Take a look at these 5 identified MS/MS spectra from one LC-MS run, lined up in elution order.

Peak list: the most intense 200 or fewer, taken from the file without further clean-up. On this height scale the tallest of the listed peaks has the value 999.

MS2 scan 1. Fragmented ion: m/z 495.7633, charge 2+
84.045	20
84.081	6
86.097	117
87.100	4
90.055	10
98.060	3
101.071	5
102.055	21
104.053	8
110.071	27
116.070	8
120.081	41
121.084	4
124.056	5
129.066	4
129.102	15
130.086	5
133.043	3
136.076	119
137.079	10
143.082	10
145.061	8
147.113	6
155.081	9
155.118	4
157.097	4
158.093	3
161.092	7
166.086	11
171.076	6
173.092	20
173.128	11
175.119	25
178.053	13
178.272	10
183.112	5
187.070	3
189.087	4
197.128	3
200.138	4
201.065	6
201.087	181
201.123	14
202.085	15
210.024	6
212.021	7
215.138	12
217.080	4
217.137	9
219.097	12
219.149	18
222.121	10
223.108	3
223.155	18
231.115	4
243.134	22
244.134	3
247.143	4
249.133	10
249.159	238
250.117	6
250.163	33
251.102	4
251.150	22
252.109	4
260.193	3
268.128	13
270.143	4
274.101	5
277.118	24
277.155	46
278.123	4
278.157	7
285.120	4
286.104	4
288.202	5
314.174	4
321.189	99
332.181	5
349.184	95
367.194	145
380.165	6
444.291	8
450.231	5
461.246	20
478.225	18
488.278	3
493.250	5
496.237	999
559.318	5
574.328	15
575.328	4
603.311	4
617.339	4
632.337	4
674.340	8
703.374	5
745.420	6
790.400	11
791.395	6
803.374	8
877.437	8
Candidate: LSSELSQAR
Reliability: 0.85
Modifications: none
Peak annotations:
m/z 84.045: E-H2O immonium
m/z 86.097: L/I immonium
m/z 87.100: L/I immonium M+1
m/z 101.071: Q immonium
m/z 102.055: E immonium
m/z 158.093: y1-NH3
m/z 173.128: a2
m/z 175.119: y1
m/z 183.112: b2-H2O
m/z 201.123: b2
m/z 222.121: y4-H2O++
m/z 270.143: b3-H2O
m/z 461.246: y4
m/z 574.328: y5
m/z 575.328: y5 M+1
m/z 703.374: y6
m/z 790.400: y7
m/z 877.437: y8

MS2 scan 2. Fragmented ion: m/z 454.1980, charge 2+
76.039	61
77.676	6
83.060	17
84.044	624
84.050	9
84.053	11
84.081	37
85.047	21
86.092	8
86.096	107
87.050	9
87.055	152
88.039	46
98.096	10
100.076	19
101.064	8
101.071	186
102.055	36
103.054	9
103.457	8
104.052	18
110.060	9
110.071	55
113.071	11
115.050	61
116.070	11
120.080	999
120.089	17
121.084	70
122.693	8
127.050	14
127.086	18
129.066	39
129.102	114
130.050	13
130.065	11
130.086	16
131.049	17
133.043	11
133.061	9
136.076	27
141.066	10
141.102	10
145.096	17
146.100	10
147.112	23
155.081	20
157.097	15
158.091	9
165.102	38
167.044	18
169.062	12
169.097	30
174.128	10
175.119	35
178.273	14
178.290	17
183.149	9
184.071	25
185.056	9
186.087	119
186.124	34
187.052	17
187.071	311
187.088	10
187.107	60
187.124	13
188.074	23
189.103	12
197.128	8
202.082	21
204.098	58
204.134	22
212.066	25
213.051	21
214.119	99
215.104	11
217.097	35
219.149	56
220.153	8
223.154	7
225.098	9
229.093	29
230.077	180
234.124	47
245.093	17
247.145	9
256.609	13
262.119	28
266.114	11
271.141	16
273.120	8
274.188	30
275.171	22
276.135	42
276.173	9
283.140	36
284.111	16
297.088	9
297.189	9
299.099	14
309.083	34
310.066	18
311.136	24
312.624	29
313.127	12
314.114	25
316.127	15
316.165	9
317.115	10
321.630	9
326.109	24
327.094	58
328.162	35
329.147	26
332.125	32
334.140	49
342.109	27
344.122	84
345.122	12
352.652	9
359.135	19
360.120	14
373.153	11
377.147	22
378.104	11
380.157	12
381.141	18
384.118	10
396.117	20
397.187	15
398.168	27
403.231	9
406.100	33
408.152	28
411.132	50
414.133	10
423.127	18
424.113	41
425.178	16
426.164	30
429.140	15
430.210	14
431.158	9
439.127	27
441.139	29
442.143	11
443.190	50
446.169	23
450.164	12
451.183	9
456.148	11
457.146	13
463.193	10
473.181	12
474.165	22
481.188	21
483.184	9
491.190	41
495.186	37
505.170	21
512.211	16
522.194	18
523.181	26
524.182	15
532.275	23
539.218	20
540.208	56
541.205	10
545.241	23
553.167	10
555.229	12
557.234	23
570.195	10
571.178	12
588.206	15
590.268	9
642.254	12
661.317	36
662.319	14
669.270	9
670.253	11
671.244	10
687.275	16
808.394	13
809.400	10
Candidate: GGVNDNFQG
Reliability: 0.99
Modifications: none
Peak annotations:
m/z 76.039: y1
m/z 84.044: Q-NH3 immonium
m/z 87.055: a2
m/z 88.039: D immonium
m/z 101.071: Q immonium
m/z 115.050: b2
m/z 120.080: F immonium
m/z 121.084: F immonium M+1
m/z 186.087: y2-H2O
m/z 186.124: a3
m/z 187.071: y2-NH3
m/z 204.098: y2
m/z 214.119: b3
m/z 271.141: int(GVN)
m/z 311.136: b4-NH3
m/z 328.162: b4
m/z 329.147: int(VND)
m/z 334.140: y3-NH3
m/z 344.122: int(NDN)
m/z 345.122: int(NDN) M+1
m/z 377.147: int(DNF)
m/z 425.178: b5-H2O
m/z 426.164: b5-NH3
m/z 443.190: b5
m/z 491.190: int(NDNF)
m/z 539.218: b6-H2O
m/z 540.208: b6-NH3
m/z 557.234: b6
m/z 687.275: b7-NH3

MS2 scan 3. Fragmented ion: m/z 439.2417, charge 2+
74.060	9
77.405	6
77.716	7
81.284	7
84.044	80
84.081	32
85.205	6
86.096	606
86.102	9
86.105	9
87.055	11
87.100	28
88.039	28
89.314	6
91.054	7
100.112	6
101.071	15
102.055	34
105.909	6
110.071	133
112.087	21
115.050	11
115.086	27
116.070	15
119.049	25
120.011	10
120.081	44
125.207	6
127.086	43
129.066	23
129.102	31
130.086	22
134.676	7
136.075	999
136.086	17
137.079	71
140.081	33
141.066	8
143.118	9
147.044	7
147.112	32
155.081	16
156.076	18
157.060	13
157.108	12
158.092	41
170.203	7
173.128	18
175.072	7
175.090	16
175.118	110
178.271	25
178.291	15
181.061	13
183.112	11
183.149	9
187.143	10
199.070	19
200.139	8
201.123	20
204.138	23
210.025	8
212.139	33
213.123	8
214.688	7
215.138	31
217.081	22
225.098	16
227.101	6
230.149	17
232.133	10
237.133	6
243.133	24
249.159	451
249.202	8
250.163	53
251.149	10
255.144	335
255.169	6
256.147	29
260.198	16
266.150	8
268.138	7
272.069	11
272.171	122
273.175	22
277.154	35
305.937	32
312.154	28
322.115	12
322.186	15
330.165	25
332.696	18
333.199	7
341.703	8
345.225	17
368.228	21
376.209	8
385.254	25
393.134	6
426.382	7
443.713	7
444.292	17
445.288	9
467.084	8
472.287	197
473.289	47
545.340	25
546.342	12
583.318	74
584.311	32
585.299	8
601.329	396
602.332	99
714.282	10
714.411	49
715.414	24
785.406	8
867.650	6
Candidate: YIESLPR
Reliability: 0.99
Modifications: none
Peak annotations:
m/z 84.044: E-H2O immonium
m/z 86.096: L/I immonium
m/z 102.055: E immonium
m/z 112.087: R-NH3 immonium
m/z 136.075: Y immonium
m/z 137.079: Y immonium M+1
m/z 157.108: y1-H2O
m/z 158.092: y1-NH3
m/z 173.128: int(SL-CO)
m/z 175.118: y1
m/z 183.112: int(SL-H2O)
m/z 199.070: int(ES-H2O)
m/z 201.123: int(SL)
m/z 215.138: int(IE-CO)
m/z 217.081: int(ES)
m/z 243.133: int(IE)
m/z 249.159: a2
m/z 250.163: a2 M+1
m/z 255.144: y2-NH3
m/z 256.147: y2-NH3 M+1
m/z 272.171: y2
m/z 273.175: y2 M+1
m/z 277.154: b2
m/z 312.154: int(IES-H2O)
m/z 330.165: int(IES)
m/z 368.228: y3-NH3
m/z 385.254: y3
m/z 472.287: y4
m/z 473.289: y4 M+1
m/z 583.318: y5-H2O
m/z 601.329: y5
m/z 602.332: y5 M+1
m/z 714.411: y6
m/z 715.414: y6 M+1

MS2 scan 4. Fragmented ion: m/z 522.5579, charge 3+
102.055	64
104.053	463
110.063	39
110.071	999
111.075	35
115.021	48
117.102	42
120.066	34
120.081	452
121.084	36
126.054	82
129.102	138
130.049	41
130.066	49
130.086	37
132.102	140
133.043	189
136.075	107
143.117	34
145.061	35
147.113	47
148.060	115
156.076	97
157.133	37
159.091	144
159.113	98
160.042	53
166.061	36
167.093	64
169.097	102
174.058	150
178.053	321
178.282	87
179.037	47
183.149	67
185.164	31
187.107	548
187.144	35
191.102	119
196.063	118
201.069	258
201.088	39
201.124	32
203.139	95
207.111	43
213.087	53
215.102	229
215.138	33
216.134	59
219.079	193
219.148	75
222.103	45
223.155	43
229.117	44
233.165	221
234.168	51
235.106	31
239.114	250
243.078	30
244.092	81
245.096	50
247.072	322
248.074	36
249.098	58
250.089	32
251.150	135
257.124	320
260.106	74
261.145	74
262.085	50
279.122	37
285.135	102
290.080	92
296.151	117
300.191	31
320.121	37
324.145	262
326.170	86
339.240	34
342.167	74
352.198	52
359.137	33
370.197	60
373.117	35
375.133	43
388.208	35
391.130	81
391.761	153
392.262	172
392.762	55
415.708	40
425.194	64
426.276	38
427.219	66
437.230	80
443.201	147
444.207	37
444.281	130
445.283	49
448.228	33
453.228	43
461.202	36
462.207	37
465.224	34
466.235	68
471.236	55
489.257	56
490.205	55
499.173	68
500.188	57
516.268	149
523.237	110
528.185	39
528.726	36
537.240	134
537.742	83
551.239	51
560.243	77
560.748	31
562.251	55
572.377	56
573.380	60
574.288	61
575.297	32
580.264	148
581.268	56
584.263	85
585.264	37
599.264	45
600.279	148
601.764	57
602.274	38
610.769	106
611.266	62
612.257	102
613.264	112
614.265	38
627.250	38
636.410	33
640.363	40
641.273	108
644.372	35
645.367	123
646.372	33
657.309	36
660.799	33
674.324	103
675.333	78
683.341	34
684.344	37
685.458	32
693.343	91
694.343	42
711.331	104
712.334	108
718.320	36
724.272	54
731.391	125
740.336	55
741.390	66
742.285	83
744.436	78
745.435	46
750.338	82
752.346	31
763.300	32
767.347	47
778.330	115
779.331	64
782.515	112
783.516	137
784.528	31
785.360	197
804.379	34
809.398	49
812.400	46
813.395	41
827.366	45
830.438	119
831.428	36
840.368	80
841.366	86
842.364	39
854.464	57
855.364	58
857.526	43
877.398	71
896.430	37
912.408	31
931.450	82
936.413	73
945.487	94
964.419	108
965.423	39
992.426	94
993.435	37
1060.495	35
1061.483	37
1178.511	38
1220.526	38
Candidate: MDVC[Carbamidomethyl]ETHLHWHT
Reliability: 0.99
Modifications: carbamidomethylation on C4
Peak annotations:
m/z 102.055: y1-H2O
m/z 104.053: M immonium
m/z 110.071: H immonium
m/z 111.075: H immonium M+1
m/z 120.066: y1
m/z 133.043: C(cam) immonium
m/z 159.091: W immonium
m/z 219.079: a2
m/z 222.103: y3++
m/z 239.114: y2-H2O
m/z 247.072: b2
m/z 248.074: b2 M+1
m/z 257.124: y2
m/z 352.198: int(THL)
m/z 373.117: int(C[Carbamidomethyl]ET-H2O)
m/z 375.133: int(DVC[Carbamidomethyl])
m/z 388.208: int(HLH)
m/z 391.130: int(C[Carbamidomethyl]ET)
m/z 415.708: y6++
m/z 425.194: y3-H2O
m/z 437.230: int(LHW)
m/z 443.201: y3
m/z 444.207: y3 M+1
m/z 461.202: int(HWH)
m/z 466.235: y7++
m/z 489.257: int(THLH)
m/z 528.185: int(C[Carbamidomethyl]ETH)
m/z 562.251: y4-H2O
m/z 574.288: int(HLHW)
m/z 580.264: y4
m/z 581.268: y4 M+1
m/z 601.764: y9-H2O++
m/z 610.769: y9++
m/z 611.266: y9++ M+1
m/z 693.343: y5
m/z 694.343: y5 M+1
m/z 812.400: y6-H2O
m/z 931.450: y7
m/z 1060.495: y8
m/z 1220.526: y9

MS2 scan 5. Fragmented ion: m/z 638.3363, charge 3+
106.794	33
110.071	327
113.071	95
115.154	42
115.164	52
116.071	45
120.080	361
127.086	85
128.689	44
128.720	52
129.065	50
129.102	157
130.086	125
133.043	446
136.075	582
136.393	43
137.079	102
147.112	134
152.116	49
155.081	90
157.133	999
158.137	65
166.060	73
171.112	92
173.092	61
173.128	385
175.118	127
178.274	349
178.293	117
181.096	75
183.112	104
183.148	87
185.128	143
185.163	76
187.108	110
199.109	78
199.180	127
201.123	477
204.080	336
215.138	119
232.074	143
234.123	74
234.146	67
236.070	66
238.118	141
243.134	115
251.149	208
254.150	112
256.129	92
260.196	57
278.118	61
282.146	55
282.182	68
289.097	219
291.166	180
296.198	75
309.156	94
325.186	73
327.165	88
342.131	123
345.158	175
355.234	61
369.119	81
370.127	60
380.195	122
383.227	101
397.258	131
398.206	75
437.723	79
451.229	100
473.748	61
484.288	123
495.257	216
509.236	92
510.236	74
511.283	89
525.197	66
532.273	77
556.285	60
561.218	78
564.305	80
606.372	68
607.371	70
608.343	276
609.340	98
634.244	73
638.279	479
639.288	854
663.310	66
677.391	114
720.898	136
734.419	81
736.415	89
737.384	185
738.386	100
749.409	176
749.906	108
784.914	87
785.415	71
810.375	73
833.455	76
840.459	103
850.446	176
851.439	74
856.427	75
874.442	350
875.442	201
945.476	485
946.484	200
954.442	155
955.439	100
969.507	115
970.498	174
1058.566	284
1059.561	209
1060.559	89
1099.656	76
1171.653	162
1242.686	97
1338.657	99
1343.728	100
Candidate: AIC[Carbamidomethyl]AGPTALLAHEIGFGSK
Reliability: 0.99
Modifications: carbamidomethylation on C3
Peak annotations:
m/z 110.071: H immonium
m/z 120.080: F immonium
m/z 129.102: y1-H2O
m/z 130.086: y1-NH3
m/z 133.043: C(cam) immonium
m/z 147.112: y1
m/z 157.133: a2
m/z 158.137: a2 M+1
m/z 185.128: b2
m/z 234.146: y2
m/z 238.118: int(GPT-H2O)
m/z 256.129: int(GPT)
m/z 289.097: int(C[Carbamidomethyl]AG)
m/z 291.166: y3
m/z 327.165: int(AGPT)
m/z 345.158: b3
m/z 380.195: int(HEI)
m/z 383.227: int(PTAL)
m/z 437.723: y8++
m/z 451.229: int(LAHE)
m/z 495.257: y5
m/z 608.343: y6
m/z 720.898: y14++
m/z 737.384: y7
m/z 738.386: y7 M+1
m/z 749.409: y15++
m/z 749.906: y15++ M+1
m/z 784.914: y16++
m/z 785.415: y16++ M+1
m/z 856.427: y8-H2O
m/z 874.442: y8
m/z 875.442: y8 M+1
m/z 945.476: y9
m/z 946.484: y9 M+1
m/z 1058.566: y10
m/z 1059.561: y10 M+1
m/z 1060.559: y10 M+2
m/z 1171.653: y11
m/z 1242.686: y12
m/z 1343.728: y13

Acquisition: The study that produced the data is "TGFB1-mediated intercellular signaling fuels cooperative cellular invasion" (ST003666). Taxonomy: Homo sapiens. The study asks how leader and follower cell subpopulations, isolated from a collectively invading cancer cell population by image-guided selection (SaGA), communicate during cooperative invasion. Conditioned media from the two subpopulations were compared by label-free proteomics to define differences in their secreted proteins. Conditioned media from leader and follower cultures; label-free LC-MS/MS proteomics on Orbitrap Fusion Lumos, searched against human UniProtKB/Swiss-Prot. Sample details: material: conditioned medium; strain: follower subpopulation. The peptides result from digestion with trypsin. The instrument was Thermo Orbitrap Fusion Lumos Tribrid, and the fragmentation method was HCD.